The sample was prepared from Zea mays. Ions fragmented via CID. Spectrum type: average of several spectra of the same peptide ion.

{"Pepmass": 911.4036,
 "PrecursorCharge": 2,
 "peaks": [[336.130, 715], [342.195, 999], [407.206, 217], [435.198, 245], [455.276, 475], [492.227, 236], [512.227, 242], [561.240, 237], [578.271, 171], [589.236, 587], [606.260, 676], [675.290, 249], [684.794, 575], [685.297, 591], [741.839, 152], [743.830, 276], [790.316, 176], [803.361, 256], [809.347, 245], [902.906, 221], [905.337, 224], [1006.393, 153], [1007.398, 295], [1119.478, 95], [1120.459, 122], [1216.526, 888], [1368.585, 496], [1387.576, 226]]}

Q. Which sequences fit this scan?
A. GFMVGNPLTDDYYDSK, probability 0.99

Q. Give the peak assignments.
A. {"336.130": "b3", "407.206": "a4", "435.198": "b4", "492.227": "b5", "512.227": "y4", "578.271": "a6", "589.236": "b6-NH3", "606.260": "b6", "675.290": "y5", "685.297": "b7-H2O", "743.830": "y13 2+", "790.316": "y6", "809.347": "y14 2+", "905.337": "y7", "1006.393": "y8", "1119.478": "y9", "1216.526": "y10", "1387.576": "y12"}

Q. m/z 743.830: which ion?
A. The identity of the m/z 743.830 peak is y13 2+: the last 13 residues (VGNPLTDDYYDSK), charge 2+.

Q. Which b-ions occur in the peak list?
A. b3, b4, b5 and b6.

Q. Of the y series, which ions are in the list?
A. y4, y5, y6, y7, y8, y9, y10, y12, y13 and y14.